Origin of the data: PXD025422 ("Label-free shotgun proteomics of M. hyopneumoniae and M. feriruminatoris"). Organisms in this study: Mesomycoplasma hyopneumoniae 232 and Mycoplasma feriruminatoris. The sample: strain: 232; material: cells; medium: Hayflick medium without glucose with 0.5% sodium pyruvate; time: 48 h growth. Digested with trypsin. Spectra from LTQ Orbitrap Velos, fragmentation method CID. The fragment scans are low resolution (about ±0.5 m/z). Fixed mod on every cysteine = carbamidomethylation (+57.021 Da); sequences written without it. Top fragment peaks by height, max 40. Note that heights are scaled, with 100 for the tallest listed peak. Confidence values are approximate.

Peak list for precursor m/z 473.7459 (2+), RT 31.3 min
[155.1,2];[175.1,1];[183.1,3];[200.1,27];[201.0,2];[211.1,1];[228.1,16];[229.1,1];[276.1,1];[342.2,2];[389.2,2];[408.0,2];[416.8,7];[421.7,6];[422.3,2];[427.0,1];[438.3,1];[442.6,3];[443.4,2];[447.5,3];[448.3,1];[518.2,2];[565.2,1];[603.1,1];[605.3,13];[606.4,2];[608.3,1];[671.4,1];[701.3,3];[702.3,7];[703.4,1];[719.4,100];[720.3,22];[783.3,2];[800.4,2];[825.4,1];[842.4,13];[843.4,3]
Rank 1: NINSEIEK, probability 99%
Modified residues: none | Elemental formula: C39H67N11O16 | Mass error: +0.6 ppm | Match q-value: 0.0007 | Source protein: Ribosome releasing factor (frr, Q600A5) | Precursor neutral mass: 945.477 Da | Residues the ladder does not order: S4-K8
Ions assigned:
200.1,a2
228.1,b2
416.8,y7^2+
605.3,y5
606.4,y5 iso1
701.3,y6-H2O
702.3,y6-NH3
703.4,y6-NH3 iso1
719.4,y6
720.3,y6 iso1